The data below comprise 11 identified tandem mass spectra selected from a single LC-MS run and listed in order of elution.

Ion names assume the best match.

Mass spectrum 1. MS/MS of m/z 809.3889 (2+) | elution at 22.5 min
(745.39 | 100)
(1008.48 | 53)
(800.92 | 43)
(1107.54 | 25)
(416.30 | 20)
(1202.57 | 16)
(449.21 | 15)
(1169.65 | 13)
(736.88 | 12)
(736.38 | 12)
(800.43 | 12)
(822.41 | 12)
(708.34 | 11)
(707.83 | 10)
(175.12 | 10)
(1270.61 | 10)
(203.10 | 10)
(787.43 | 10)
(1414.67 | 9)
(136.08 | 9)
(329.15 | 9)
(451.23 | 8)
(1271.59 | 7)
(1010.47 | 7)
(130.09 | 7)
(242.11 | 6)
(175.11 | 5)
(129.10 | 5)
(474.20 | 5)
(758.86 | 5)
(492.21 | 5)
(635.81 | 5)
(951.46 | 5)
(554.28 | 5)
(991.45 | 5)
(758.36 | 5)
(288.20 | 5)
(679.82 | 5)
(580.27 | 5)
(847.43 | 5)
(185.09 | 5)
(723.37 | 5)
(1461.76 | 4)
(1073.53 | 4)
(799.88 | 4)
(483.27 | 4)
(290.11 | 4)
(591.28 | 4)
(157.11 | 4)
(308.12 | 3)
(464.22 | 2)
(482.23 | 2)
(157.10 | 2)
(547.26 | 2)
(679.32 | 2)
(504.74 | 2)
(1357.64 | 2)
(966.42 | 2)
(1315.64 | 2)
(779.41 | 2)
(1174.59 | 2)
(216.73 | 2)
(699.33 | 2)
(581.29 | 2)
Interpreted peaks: 175.12 y1 +R | 451.23 y3 +FE | 580.27 y4 +E | 822.41 y6 +NK | 951.46 y7 +E | 1008.48 y8 +G | 504.74 y8++ | 1107.54 y9 +V | 554.28 y9++ | 1270.61 y10 +Y | 635.81 y10++ | 1357.64 y11 +S | 679.32 y11++ | 1414.67 y12 +G | 707.83 y12++ | 758.36 y13++ +T | 203.10 b2 +TT | 157.11 y1-H2O | 991.45 y8-NH3 | 699.33 y12-NH3++ | 185.09 b2-H2O | 242.11 b3-H2O | 329.15 b4-H2O | 492.21 b5-H2O | 591.28 b6-H2O | 175.11 a2 | 799.88 precursor-H2O++ | 290.11 int. GSY-H2O | 308.12 int. GSY | 136.08 immonium Y | 679.82 y11++ M+1 | 708.34 y12++ M+1 | 758.86 y13++ M+1
Top candidate: TTGSYVGENKEFER isolated at M+1
Confidence in the match: fairly high, 90%
PTMs: none
Order not fixed by the main ion series: N9-K10, F12-E13

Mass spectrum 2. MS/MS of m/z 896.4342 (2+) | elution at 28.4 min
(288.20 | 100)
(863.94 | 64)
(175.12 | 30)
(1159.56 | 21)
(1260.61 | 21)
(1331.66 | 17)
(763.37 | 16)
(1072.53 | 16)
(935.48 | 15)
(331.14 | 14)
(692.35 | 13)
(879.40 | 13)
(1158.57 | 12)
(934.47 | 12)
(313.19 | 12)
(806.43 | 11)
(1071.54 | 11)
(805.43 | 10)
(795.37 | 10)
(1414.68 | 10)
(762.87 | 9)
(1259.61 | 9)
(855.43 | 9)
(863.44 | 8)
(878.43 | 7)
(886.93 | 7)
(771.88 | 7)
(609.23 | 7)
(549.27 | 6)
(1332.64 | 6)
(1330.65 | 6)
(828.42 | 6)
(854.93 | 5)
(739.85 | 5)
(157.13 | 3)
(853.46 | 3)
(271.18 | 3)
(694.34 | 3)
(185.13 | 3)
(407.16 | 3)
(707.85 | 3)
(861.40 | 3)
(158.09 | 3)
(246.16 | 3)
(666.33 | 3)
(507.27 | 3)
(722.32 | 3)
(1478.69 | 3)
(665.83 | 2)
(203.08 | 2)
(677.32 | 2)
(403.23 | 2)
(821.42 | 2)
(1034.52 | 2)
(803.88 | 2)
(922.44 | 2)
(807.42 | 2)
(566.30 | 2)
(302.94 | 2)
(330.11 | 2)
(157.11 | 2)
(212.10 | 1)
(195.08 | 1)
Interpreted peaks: 175.12 y1 +R | 246.16 y2 +A | 507.27 y4 +NF | 692.35 y6 +GQ | 805.43 y7 +L | 934.47 y8 +E | 1071.54 y9 +H | 1158.57 y10 +S | 1259.61 y11 +T | 1330.65 y12 +A | 665.83 y12++ | 185.13 b2 +AL | 313.19 b3 +Q | 157.11 y1-H2O | 158.09 y1-NH3 | 157.13 a2 | 863.44 precursor-CH4SO++ | 886.93 precursor-NH3++ | 407.16 int. M(ox)ATS | 666.33 y12++ M+1 | 806.43 y7 M+1 | 863.94 precursor-CH4SO++ M+1 | 935.48 y8 M+1 | 1159.56 y10 M+1 | 1260.61 y11 M+1 | 1331.66 y12 M+1
Top candidate: ALQM(ox)ATSHELGQNFAR isolated at M+2
Confidence in the match: fairly high, 85%
PTMs: oxidation on M4
Order not fixed by the main ion series: A1-L2, G11-Q12, N13-F14

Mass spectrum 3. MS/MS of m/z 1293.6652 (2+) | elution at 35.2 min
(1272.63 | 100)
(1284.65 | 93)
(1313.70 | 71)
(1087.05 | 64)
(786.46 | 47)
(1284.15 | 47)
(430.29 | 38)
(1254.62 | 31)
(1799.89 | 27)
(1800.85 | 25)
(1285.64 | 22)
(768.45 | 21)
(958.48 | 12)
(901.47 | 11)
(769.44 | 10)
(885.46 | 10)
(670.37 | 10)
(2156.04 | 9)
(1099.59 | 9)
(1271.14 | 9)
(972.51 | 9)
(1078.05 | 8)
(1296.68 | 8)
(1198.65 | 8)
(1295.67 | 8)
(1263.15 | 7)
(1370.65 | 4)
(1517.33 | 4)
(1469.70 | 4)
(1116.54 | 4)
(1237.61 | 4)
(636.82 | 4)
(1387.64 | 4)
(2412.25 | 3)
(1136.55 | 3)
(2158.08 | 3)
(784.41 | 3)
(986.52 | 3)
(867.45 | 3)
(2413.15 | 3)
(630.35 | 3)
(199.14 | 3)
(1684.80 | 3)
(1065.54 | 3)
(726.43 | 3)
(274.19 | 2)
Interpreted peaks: 274.19 y2 +VR | 430.29 y3 +R | 786.46 y7 | 901.47 y8 +D | 972.51 y9 +A | 1272.63 y13 | 636.82 y13++ | 1387.64 y14 +D | 958.48 y19++ | 1087.05 y21++ +KE | 199.14 b2 +VV | 670.37 b6 | 784.41 b7 +N | 885.46 b8 +T | 986.52 b9 +T | 1099.59 b10 +I | 1198.65 b11 +V | 1313.70 b12 +D | 1799.89 b18 | 2156.04 b22 | 768.45 y7-H2O | 769.44 y7-NH3 | 1254.62 y13-H2O | 1370.65 y14-NH3 | 1469.70 y15-NH3 | 1078.05 y21-H2O++ | 867.45 b8-H2O | 1295.67 b12-H2O | 1296.68 b12-NH3 | 1284.15 precursor-H2O++ | 1284.65 precursor-NH3++
Top candidate: VVVDKENTTIVDGGGEADAVADRVR isolated at M+1
Confidence in the match: high, 99%
PTMs: none
Order not fixed by the main ion series: V3-D4, K5-E6, G13-E16, A19-D22, V24-R25

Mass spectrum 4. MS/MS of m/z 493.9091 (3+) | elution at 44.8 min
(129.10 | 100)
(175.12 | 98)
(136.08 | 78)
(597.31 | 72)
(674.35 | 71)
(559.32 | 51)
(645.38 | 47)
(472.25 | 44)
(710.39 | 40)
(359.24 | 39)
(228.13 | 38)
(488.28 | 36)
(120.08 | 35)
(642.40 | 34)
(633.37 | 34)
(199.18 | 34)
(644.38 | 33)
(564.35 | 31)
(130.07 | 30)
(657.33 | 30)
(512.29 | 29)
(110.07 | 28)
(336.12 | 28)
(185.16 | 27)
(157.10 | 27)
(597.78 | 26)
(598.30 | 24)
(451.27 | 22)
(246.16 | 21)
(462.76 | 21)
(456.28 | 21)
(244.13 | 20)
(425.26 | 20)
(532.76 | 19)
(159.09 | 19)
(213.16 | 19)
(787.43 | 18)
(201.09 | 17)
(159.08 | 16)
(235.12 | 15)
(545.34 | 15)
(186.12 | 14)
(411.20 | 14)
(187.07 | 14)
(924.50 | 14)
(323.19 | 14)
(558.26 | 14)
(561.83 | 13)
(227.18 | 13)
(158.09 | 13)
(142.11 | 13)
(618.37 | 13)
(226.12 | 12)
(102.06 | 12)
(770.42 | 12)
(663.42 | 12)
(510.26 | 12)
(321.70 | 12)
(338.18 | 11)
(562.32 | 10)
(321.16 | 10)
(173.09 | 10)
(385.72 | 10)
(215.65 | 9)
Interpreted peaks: 175.12 y1 +R | 246.16 y2 +A | 359.24 y3 +L | 488.28 y4 +E | 559.32 y5 +A | 674.35 y6 +D | 787.43 y7 +I | 157.10 b2 +GV | 158.09 y1-NH3 | 129.10 a2 | 336.12 int. YGD | 102.06 immonium E | 136.08 immonium Y
Top candidate: GVYGDAEIDAELAR isolated at M+1
Confidence in the match: high, 99%
PTMs: none
Order not fixed by the main ion series: G1-V2, Y3-E7

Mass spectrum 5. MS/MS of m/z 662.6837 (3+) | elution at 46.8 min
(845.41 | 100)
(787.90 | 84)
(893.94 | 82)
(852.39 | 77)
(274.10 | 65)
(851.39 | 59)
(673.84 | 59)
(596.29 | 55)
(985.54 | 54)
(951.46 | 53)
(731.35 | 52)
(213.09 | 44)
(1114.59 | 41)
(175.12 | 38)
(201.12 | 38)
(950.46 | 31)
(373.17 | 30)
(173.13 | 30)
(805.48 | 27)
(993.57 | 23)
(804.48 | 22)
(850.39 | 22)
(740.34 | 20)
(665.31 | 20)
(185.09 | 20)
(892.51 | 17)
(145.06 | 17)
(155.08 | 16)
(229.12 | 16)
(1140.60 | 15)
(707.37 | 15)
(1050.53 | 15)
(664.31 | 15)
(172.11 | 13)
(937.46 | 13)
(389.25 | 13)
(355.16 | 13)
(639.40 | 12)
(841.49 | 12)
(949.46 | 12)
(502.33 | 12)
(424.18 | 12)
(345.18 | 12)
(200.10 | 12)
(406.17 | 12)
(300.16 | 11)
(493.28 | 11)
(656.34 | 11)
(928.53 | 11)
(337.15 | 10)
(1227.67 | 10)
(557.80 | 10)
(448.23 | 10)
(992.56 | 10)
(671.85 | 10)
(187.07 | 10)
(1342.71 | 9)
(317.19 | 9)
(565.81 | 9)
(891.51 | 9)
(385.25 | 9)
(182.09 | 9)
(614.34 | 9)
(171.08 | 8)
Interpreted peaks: 175.12 y1 +R | 389.25 y3 +TL | 502.33 y4 +L | 639.40 y5 +H | 841.49 y7 +TT | 928.53 y8 +S | 985.54 y9 +G | 493.28 y9++ | 1114.59 y10 +E | 557.80 y10++ | 1227.67 y11 +I | 614.34 y11++ | 671.85 y12++ +D | 707.37 y13++ +A | 200.10 b2 +QA | 182.09 b2-H2O | 355.16 b4-NH3 | 172.11 a2 | 656.34 precursor-H2O+++ | 274.10 int. EGS | 300.16 int. LAD
Top candidate: QAATSLADIEGSTTHLTLR isolated at M+1
Confidence in the match: high, 99%
PTMs: none
Order not fixed by the main ion series: Q1-A2, A3-L6, T17-L18

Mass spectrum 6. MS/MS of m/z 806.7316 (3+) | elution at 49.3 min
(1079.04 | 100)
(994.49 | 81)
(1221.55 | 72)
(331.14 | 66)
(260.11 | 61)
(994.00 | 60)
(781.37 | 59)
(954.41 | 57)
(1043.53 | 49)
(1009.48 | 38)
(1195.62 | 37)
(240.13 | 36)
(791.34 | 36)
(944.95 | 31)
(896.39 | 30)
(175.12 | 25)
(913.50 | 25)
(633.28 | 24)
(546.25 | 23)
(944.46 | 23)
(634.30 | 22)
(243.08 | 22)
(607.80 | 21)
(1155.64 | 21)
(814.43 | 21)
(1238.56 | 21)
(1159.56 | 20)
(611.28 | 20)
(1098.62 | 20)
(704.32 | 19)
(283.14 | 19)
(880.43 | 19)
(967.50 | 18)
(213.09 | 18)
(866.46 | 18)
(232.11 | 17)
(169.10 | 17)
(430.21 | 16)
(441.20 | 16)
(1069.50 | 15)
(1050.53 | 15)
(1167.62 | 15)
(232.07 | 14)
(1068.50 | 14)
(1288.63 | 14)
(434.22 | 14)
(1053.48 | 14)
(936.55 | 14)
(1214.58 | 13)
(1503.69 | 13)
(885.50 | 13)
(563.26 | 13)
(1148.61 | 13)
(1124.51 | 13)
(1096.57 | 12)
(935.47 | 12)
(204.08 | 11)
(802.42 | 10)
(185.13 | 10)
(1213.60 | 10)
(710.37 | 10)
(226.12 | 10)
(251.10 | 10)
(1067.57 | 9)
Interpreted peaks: 175.12 y1 +R | 434.22 y3 +MQ | 563.26 y4 +E | 634.30 y5 +A | 781.37 y6 +F | 896.39 y7 +D | 1009.48 y8 +L | 1124.51 y9 +D | 1221.55 y10 +P | 611.28 y10++ | 1503.69 y13 +PGQ | 944.46 y16++ +ERV | 994.00 y17++ +V | 1043.53 y18++ +V | 1079.04 y19++ +A | 260.11 b2 +VC(cam) | 331.14 b3 +A | 430.21 b4 +V | 814.43 b7 +VER | 913.50 b8 +V | 1067.57 b10 +PG | 1195.62 b11 +Q | 1050.53 b10-NH3 | 232.11 a2 | 885.50 a8 | 1167.62 a11 | 204.08 int. C(cam)A-CO | 213.09 int. PD | 226.12 int. QP | 232.07 int. C(cam)A | 283.14 int. PGQ | 441.20 int. PDLD | 944.95 y16++ M+1 | 994.49 y17++ M+1
Top candidate: VC(cam)AVVERVPGQPDLDFAEMQR isolated at M+2
Confidence in the match: high, 99%
PTMs: carbamidomethylation on C2
Order not fixed by the main ion series: V1-C2, E6-R7, P9-G10, M19-Q20

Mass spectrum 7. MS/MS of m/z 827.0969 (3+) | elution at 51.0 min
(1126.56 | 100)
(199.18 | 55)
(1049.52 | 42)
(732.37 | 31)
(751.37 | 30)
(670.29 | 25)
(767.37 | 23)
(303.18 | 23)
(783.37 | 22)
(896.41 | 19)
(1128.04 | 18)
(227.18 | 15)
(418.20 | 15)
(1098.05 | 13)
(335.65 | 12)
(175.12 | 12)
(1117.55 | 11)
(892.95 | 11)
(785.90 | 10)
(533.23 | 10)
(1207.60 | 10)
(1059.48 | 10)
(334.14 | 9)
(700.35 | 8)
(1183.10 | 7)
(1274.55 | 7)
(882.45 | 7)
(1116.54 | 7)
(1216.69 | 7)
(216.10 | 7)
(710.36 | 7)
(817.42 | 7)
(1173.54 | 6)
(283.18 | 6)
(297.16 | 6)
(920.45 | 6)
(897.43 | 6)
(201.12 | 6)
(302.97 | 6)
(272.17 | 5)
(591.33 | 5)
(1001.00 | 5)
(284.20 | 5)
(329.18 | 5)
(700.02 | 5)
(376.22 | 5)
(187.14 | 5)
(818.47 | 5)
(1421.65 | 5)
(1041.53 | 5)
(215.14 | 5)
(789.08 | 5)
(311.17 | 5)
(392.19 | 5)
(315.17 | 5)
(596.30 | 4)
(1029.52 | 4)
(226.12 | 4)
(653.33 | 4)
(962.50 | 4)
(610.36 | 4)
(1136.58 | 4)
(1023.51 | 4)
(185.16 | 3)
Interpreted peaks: 175.12 y1 +R | 303.18 y3 +AG | 418.20 y4 +D | 533.23 y5 +D | 670.29 y6 +H | 335.65 y6++ | 783.37 y7 +L | 392.19 y7++ | 882.45 y8 +V | 1029.52 y9 +F | 1116.54 y10 +S | 785.90 y15++ | 892.95 y17++ +VD | 1001.00 y19++ +TD | 1049.52 y20++ +P | 1098.05 y21++ +P | 732.37 y21+++ | 1126.56 y22++ +G | 751.37 y22+++ | 1183.10 y23++ +I | 227.18 b2 +II | 284.20 b3 +G | 1117.55 y22-H2O++ | 199.18 a2 | 201.12 int. IS | 329.18 int. GAIS
Top candidate: IIGPPTDVDRGGAISFVLHDDAGR isolated at M+1
Confidence in the match: high, 99%
PTMs: none
Order not fixed by the main ion series: T6-D7, V8-D9, R10-I14, A22-G23

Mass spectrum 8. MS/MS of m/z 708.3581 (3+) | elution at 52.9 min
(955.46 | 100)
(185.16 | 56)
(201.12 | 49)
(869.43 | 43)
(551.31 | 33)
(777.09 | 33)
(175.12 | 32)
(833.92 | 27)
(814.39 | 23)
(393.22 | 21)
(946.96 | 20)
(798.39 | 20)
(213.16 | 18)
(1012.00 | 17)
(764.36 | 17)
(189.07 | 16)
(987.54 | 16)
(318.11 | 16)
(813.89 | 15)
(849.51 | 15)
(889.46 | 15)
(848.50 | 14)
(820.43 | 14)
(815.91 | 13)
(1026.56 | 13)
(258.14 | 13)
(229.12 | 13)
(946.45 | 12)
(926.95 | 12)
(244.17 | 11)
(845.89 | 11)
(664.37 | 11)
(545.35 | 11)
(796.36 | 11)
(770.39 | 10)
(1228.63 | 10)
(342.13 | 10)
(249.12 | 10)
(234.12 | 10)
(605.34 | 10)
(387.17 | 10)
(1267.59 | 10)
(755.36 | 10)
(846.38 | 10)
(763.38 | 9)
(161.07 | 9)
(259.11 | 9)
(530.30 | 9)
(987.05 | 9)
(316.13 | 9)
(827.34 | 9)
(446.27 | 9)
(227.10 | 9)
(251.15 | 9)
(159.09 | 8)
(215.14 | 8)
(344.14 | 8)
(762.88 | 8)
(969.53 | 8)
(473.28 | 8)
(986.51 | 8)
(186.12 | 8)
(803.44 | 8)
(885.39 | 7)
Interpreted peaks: 175.12 y1 +R | 393.22 y3 +AF | 770.39 y6 +VYD | 1267.59 y11 | 762.88 y13++ +TR | 798.39 y14++ +A | 833.92 y15++ +A | 869.43 y16++ +A | 926.95 y17++ +D | 955.46 y18++ +G | 1012.00 y19++ +L | 213.16 b2 +VL | 946.45 y18-H2O++ | 185.16 a2 | 344.14 int. LDD | 763.38 y13++ M+1 | 946.96 y18-H2O++ M+1
Top candidate: VLGDAAATRPGLDDVYDAFR isolated at M+1
Confidence in the match: high, 99%
PTMs: none
Order not fixed by the main ion series: T8-R9, P10-D14, V15-D17, A18-F19

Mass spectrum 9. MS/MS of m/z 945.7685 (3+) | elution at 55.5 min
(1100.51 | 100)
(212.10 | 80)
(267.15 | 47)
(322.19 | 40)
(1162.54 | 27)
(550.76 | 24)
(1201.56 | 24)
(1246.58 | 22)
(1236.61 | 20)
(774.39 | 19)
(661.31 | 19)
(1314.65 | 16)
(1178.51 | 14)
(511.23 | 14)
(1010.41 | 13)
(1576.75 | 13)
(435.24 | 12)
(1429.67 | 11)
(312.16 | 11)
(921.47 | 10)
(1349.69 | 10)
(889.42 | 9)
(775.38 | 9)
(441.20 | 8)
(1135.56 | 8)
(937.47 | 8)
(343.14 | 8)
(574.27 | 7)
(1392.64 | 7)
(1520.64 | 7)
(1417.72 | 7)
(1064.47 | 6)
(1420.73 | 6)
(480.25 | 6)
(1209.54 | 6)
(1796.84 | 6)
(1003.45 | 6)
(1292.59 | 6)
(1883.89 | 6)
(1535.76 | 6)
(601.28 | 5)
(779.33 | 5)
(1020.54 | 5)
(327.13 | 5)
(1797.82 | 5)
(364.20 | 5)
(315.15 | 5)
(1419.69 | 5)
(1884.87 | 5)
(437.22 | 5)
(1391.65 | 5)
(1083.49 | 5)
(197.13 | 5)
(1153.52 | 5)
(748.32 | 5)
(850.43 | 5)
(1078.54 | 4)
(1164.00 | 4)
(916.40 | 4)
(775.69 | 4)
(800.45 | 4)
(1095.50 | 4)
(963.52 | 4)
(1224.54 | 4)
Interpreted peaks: 322.19 y2 +FR | 437.22 y3 +D | 574.27 y4 +H | 661.31 y5 +S | 774.39 y6 +I | 889.42 y7 +D | 1003.45 y8 +N | 1100.51 y9 +P | 550.76 y9++ | 1201.56 y10 +T | 601.28 y10++ | 1314.65 y11 +L | 1429.67 y12 +D | 1576.75 y13 +F | 1796.84 y15 +GY | 1064.47 y18++ +DES | 1162.54 y20++ +PV | 1246.58 y22++ +PA | 212.10 b3 +GGP | 343.14 b4 +M | 511.23 b6 +PA | 1520.64 b15 | 1083.49 y9-NH3 | 1153.52 y20-H2O++ | 315.15 a4 | 197.13 int. PV | 312.16 int. PVD | 327.13 int. PND | 441.20 int. PVDE | 480.25 int. PAPVD
Top candidate: GGPMPAPVDESGYFDLTPNDISHDFR isolated at M+1
Confidence in the match: high, 99%
PTMs: none
Order not fixed by the main ion series: G1-P3, P5-A6, P7-V8, D9-S11, G12-Y13, F25-R26

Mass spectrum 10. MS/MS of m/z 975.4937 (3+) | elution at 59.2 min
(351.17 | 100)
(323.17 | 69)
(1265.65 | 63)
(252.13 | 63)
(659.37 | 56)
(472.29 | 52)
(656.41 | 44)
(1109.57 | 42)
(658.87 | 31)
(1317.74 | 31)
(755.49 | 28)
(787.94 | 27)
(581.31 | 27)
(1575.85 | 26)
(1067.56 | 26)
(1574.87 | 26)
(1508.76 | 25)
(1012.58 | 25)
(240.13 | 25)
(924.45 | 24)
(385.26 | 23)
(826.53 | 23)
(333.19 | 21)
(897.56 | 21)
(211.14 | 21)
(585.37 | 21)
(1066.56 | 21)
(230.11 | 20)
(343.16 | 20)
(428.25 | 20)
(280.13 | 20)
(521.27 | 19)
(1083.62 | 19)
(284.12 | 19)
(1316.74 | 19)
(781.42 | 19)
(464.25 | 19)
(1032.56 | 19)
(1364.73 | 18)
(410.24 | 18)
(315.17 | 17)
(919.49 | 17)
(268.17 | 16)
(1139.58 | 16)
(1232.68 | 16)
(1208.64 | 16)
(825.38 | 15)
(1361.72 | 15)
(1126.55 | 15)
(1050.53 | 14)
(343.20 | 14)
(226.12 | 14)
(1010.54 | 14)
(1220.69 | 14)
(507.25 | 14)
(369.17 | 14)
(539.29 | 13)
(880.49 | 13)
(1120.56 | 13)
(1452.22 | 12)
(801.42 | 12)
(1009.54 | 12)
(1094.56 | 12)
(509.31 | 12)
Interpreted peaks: 385.26 y3 +PLR | 472.29 y4 +S | 585.37 y5 +L | 656.41 y6 +A | 826.53 y8 +AV | 897.56 y9 +A | 1012.58 y10 +D | 1083.62 y11 +A | 1126.55 y21++ | 315.17 b4 | 428.25 b5 +L | 226.12 b3-H2O | 410.24 b5-H2O | 509.31 b6-H2O | 252.13 int. GPP
Top candidate: GSVALVSGPPTYASFEEM(ox)ADAAVALSPLR isolated at M+2
Confidence in the match: fairly high, 90%
PTMs: oxidation on M18
Order not fixed by the main ion series: G1-A4, V6-G8, P9-M18, A22-V23, P27-R29

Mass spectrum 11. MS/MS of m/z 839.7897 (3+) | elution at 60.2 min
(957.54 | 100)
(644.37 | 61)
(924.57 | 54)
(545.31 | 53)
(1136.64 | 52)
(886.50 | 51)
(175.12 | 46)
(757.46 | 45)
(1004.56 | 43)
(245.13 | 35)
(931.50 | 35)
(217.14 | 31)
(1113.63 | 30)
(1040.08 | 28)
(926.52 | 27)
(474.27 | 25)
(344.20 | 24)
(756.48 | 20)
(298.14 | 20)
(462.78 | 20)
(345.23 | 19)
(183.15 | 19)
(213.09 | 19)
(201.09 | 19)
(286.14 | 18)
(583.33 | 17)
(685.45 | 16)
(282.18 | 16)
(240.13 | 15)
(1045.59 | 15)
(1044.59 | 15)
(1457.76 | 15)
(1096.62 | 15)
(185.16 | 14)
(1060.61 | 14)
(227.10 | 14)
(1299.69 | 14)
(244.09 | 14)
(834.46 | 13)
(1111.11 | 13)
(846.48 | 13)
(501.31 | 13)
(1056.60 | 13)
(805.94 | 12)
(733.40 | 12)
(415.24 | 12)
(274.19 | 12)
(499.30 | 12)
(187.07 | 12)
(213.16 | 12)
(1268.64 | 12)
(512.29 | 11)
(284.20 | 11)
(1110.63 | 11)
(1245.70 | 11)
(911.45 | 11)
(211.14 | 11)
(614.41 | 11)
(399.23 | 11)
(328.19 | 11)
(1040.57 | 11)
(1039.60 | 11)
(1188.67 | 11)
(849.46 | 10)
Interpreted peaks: 175.12 y1 +R | 274.19 y2 +V | 345.23 y3 +A | 474.27 y4 +E | 545.31 y5 +A | 644.37 y6 +V | 757.46 y7 +L | 886.50 y8 +E | 957.54 y9 +A | 1056.60 y10 +V | 1113.63 y11 +G | 1299.69 y13 +GE | 1457.76 y15 +GT | 834.46 y17++ +PI | 245.13 b2 +ML | 344.20 b3 +V | 849.46 b8 | 217.14 a2 | 183.15 int. PI-CO | 185.16 int. LV-CO | 187.07 int. GE | 201.09 int. AE | 211.14 int. PI | 213.16 int. LV | 244.09 int. GEG | 284.20 int. LVA | 286.14 int. EGV
Top candidate: MLVAFSVTPIGTGEGVAELVAEAVR isolated at M+1
Confidence in the match: high, 99%
PTMs: none
Order not fixed by the main ion series: M1-L2, A4-T8, P9-I10, G11-T12, G13-E14

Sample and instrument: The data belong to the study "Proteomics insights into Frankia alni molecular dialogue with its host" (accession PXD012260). Sample: Frankia alni ACN14a. The sample: strain: ACN14a. Digestion protease: trypsin. Spectra were acquired on Q Exactive.